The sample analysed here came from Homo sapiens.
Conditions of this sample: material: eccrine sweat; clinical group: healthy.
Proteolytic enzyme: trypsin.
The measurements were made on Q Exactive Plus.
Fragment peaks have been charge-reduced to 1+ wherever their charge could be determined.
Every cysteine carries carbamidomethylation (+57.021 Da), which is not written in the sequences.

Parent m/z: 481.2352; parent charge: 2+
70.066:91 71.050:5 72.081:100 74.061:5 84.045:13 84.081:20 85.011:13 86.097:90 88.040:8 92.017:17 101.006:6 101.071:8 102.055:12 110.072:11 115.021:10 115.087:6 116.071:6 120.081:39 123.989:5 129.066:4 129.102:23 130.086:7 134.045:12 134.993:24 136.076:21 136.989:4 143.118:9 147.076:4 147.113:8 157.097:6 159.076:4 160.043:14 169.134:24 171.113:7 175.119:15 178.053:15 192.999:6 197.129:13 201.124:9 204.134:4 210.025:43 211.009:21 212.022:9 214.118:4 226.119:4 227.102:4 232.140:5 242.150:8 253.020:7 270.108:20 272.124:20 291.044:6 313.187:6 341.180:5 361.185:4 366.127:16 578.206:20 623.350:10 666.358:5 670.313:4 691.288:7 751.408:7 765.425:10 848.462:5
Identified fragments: y1 +D 134.045 | b2 +VA 171.113 | b3 +A 242.150 | b4 +A 313.187 | a2 143.118 | int(AAA) 214.118 | int(PGD) 270.108 | int(GDV) 272.124 | int(AAAF) 361.185 | Imm-P 70.066 | Imm-V 72.081 | Imm-D 88.040 | Imm-F 120.081
Peptide: VAAAFPGDVD (confidence 0.40)
Measured neutral mass: 960.456 Da